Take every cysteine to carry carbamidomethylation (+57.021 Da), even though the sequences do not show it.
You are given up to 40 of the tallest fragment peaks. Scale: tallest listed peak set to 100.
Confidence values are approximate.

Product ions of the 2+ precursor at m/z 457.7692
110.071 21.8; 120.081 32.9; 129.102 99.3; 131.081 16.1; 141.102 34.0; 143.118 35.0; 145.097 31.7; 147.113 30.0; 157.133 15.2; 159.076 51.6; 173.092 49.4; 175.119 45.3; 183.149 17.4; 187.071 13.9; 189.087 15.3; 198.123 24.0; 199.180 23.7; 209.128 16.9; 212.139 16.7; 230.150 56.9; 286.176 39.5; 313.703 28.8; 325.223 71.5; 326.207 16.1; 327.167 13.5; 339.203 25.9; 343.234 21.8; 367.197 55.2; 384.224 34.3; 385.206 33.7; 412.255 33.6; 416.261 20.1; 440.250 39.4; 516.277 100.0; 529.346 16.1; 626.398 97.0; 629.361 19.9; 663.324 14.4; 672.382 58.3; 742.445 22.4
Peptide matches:
#1 TALIPSGQK [98%]
Modifications: none; Chemical formula: C40H71N11O13; Bond coverage: 4 of 8; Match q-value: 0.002; Source protein: Magnesium transporter NIPA (A0A0F7SQA2); Protein's organism: Phaffia rhodozyma; Observed mass: 913.524 Da
Fragment assignments:
129.102 → y1-H2O
145.097 → a2
147.113 → y1
173.092 → b2
286.176 → b3
516.277 → y5
629.361 → y6
742.445 → y7

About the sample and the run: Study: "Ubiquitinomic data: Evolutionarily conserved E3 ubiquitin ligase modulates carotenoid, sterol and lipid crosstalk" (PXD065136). The sample originates from Phaffia rhodozyma. Proteins were extracted from 12 h cultures in urea buffer, alkylated with iodoacetamide, digested with trypsin and desalted on C18. K-ε-GG peptides were enriched by antibody. Analysis used nanoLC C18 on a Q Exactive HF-X in positive mode, DDA top20 with HCD. The sample: strain: CBS 6938; genotype: wild type; material: cells; time: 12 h culture; extract: K-ε-GG ubiquitin remnant peptide enrichment. The protease here was trypsin. MS2 spectra: HCD, acquired on Q Exactive HF-X.